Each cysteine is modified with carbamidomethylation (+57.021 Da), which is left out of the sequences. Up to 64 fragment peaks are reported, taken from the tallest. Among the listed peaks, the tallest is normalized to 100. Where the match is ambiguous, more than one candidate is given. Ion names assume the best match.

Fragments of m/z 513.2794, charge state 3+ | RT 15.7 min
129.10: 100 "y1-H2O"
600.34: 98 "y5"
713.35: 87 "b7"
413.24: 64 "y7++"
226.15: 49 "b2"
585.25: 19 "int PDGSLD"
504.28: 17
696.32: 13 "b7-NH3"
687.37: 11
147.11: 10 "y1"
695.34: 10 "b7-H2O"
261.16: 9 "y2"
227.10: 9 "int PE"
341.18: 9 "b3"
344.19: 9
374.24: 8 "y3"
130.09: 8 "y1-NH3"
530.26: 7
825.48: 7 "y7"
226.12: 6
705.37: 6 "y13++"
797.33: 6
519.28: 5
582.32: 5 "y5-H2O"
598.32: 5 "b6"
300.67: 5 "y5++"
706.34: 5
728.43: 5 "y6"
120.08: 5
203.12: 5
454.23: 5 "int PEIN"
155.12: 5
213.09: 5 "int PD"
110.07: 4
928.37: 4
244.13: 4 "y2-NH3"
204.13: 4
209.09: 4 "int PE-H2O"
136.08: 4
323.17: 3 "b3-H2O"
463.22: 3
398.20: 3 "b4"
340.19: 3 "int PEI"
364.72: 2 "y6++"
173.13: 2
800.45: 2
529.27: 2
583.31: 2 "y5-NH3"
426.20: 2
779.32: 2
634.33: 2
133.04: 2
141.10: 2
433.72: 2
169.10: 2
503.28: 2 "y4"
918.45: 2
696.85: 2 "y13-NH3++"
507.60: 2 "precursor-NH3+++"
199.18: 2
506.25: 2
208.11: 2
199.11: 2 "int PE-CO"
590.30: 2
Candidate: KPDGSLDPKPEINK [99%]
Modifications: none | Chemical formula: C67H112N18O23 | Monoisotopic mass: 1536.8148 Da | Error: +1.0 ppm | Explained intensity: 81% | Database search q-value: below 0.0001 | Source protein: RanBP2-type domain-containing protein (NEZAVI_LOCUS11291, A0A9P0HI04) | Location: 1549-1562 | Organism: Nezara viridula

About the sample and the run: The material is from Nezara viridula. Salivary gland proteomes of two phytophagous stink bugs, the invasive brown marmorated stink bug and the native southern green stink bug, were characterised by LC-MS/MS to compare salivary protein functions relevant to plant-insect interactions. This part of the dataset holds the southern green stink bug sample. Salivary glands from four mature females dissected, crushed and sonicated in extraction buffer; reduced, alkylated, cleaned up with a 2D Clean-Up Kit, digested in solution with trypsin; LC-MS/MS on Q Exactive Plus, positive ion mode. Experimental condition: material: salivary glands; sex and stage: mature female; extract: soluble protein extract, trypsin digest. For digestion, trypsin was used. The data come from Q Exactive Plus.